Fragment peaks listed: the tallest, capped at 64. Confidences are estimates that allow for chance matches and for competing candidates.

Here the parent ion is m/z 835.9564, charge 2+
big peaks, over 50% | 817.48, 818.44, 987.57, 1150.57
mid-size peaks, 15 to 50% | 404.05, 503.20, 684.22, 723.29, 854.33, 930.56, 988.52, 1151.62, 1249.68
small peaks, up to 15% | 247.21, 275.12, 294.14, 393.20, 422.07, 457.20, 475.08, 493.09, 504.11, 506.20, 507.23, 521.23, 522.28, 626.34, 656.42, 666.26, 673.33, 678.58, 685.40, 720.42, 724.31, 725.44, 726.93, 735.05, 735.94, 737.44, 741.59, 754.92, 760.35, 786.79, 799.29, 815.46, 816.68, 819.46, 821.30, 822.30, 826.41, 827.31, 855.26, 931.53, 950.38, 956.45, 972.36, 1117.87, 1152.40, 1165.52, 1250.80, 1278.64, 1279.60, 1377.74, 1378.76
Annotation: [(294.14, "y2"), (393.20, "y3"), (506.20, "y4"), (720.42, "y6"), (817.48, "y7"), (930.56, "y8"), (987.57, "y9"), (1150.57, "y10"), (1249.68, "y11"), (422.07, "b3"), (521.23, "b4"), (684.22, "b5"), (854.33, "b7"), (1165.52, "b10"), (1278.64, "b11"), (1377.74, "b12"), (275.12, "b2-H2O"), (404.05, "b3-H2O"), (503.20, "b4-H2O"), (666.26, "b5-H2O"), (723.29, "b6-H2O"), (493.09, "a4"), (522.28, "b4 isotope"), (685.40, "b5 isotope"), (724.31, "b6-H2O isotope"), (855.26, "b7 isotope"), (931.53, "y8 isotope"), (988.52, "y9 isotope"), (1151.62, "y10 isotope"), (1250.80, "y11 isotope"), (1279.60, "b11 isotope")]
Peptide candidates: {"EYEVYGLPTLIVFK": 0.99}
Molecular formula: C82H123N15O22
Monoisotopic mass: 1669.8967 Da
Bonds covered: 9 of 13
From protein: Thioredoxin domain-containing protein (KP509_12G072100, A0A8T2TMP3)
Residues: 134-147
Organism: Ceratopteris richardii
Order not fixed by the main ion series: E1-E3, T9-L10, F13-K14

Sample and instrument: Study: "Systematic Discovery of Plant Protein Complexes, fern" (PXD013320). The sample was taken from Ceratopteris richardii. Recorded for this sample: run type: fraction series; material: frond extract; extract: native extract, size exclusion chromatography. Proteolysis was carried out with trypsin. MS/MS acquired on Orbitrap Fusion. Fragment m/z values are accurate only to about 0.5.